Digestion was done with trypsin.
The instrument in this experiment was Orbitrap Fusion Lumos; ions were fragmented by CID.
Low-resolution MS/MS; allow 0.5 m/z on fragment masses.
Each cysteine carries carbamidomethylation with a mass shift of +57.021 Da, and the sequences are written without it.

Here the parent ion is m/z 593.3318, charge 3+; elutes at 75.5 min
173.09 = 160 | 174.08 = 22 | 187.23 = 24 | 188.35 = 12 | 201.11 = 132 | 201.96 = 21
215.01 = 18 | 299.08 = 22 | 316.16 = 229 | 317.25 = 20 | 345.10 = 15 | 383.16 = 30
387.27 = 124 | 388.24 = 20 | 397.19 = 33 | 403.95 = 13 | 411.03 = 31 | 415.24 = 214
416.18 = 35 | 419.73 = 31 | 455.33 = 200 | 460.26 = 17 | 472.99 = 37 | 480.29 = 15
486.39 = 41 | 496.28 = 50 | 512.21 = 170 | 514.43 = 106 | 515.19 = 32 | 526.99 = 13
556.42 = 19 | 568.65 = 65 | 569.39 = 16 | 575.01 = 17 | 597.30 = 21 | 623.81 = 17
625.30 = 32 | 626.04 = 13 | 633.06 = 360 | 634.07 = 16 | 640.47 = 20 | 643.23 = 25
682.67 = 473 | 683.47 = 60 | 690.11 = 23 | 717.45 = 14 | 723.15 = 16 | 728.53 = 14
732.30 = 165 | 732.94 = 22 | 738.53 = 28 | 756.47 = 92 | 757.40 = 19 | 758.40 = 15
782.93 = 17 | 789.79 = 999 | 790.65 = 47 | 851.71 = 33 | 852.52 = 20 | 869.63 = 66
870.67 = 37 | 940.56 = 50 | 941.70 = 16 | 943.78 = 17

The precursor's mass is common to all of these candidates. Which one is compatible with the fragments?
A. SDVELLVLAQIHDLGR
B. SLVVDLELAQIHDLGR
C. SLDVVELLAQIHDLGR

SLDVVELLAQIHDLGR, listed as C.

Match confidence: confident, 99%
Ion assignments: {"y14 2+": 789.79, "y12 2+": 682.67, "y11 2+": 633.06, "b3": 316.16, "b4": 415.24, "y8 2+ or y12 3+": 455.33, "y9 2+": 512.21, "y13 2+": 732.30, "y3 2+ or a2": 173.09, "b2": 201.11, "a4": 387.27, "b5": 514.43, "b7": 756.47, "b8": 869.63, "b5-H2O": 496.28, "b9": 940.56, "b8 isotope": 870.67, "b4 isotope": 416.18, "b4-H2O": 397.19, "b6-H2O": 625.30, "y7 2+": 419.73, "b6": 643.23, "y5": 597.30, "b7 isotope": 757.40, "b9 isotope": 941.70}